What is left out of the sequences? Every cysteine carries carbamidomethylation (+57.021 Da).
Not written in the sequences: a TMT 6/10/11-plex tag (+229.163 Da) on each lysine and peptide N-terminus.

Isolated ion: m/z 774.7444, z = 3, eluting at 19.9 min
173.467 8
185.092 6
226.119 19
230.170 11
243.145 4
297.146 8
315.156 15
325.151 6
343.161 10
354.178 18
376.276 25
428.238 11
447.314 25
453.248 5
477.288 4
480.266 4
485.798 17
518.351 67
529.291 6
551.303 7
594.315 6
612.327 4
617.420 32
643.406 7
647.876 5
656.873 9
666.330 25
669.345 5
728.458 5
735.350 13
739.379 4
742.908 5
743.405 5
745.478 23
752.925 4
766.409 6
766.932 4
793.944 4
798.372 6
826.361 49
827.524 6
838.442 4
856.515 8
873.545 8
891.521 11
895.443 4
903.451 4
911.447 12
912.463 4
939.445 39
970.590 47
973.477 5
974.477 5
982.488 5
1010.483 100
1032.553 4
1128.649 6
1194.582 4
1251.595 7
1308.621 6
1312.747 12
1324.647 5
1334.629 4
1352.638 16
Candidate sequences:
#1 SYADCIAPSGTPQQVAAK, 0.99
Chemical formula: C95[13C]8H166N24[15N]2O32S
Calculated mass: 2321.2091 Da
Mass error: +1.0 ppm
Share of listed intensity explained: 78%
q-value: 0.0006
From protein: FAS1 domain-containing protein (CHLRE_09g393450v5, A0A2K3DDB9)
Neutral mass: 2321.211 Da
Peak labels: 185.092 (internal-PS), 226.119 (internal-PQ), 230.170 (cleaved tag), 343.161 (internal-PSGT), 354.178 (internal-PQQ), 376.276 (y(1)), 447.314 (y(2)), 453.248 (internal-PQQV), 477.288 (y(7)-NH3++), 480.266 (b(2)), 485.798 (y(7)++), 518.351 (y(3)), 551.303 (b(3)), 617.420 (y(4)), 647.876 (y(11)-H2O++), 656.873 (y(11)++), 666.330 (b(4)), 669.345 (y(17)+++), 728.458 (y(5)-NH3), 745.478 (y(5)), 798.372 (a(5)), 826.361 (b(5)), 856.515 (y(6)-NH3), 873.545 (y(6)), 911.447 (a(6)), 939.445 (b(6)), 970.590 (y(7)), 982.488 (a(7)), 1010.483 (b(7)), 1128.649 (y(9)), 1251.595 (b(10)), 1312.747 (y(11)), 1324.647 (a(11)), 1334.629 (b(11)-H2O), 1352.638 (b(11))

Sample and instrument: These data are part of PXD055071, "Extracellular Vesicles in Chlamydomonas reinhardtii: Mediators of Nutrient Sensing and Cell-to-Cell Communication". Biological source: Chlamydomonas reinhardtii. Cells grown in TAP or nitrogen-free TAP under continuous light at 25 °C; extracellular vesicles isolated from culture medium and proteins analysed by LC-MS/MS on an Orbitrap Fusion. Sample details: material: extracellular vesicles from culture medium. Cleaved with trypsin. Mass spectrometer Orbitrap Fusion, fragmentation HCD.